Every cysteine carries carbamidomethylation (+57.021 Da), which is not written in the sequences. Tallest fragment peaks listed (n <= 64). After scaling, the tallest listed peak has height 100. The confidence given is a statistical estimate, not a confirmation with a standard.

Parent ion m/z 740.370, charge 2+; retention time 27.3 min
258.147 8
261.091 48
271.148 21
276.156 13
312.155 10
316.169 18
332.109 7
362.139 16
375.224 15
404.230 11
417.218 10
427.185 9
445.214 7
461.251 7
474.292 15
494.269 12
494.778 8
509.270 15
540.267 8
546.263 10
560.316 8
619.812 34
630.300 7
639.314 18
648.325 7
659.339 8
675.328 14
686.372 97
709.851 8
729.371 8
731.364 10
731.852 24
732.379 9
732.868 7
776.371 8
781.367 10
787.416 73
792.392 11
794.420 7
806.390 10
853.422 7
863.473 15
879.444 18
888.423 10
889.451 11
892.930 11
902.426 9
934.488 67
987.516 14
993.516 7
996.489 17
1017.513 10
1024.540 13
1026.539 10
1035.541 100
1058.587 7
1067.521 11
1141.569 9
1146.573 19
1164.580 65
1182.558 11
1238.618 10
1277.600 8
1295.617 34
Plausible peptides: {"ALMETFTPDVVEK": "99%"}
Modified residues: none
Chemical formula: C66H106N14O22S
Cleavages seen: 9 of 12
From protein: Serine/threonine protein kinase (MXAN_1892, Q1DB36)
Specificity: one end was not made by the enzyme
Residues whose order the peaks leave open: A1-L2, P8-D9, E12-K13
Peak annotations: y9 1035.541; y6 686.372; y7 787.416; y8 934.488; y10 1164.580; int ME 261.091; y11 1295.617; parent-NH3++ 731.852; y10-H2O 1146.573; b3 316.169; y11-H2O++ 639.314; int MET 362.139; y9-H2O++ 509.270; y3 375.224; y4 474.292; y2 276.156; int PDV 312.155; a4 417.218; b5 546.263; parent-H2O++ 731.364; y2-H2O 258.147; int PDVVE 540.267; b7-H2O 776.371; y11-H2O 1277.600; b4 445.214

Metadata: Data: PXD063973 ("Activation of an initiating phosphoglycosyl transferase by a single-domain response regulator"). Species sampled: Myxococcus xanthus DK 1622. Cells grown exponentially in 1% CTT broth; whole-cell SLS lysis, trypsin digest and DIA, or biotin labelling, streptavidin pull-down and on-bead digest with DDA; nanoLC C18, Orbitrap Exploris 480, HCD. The sample: strain: DK1622 background; material: cells. The peptides come from proteins digested with trypsin. Which instrument and fragmentation? Orbitrap Exploris 480 and HCD.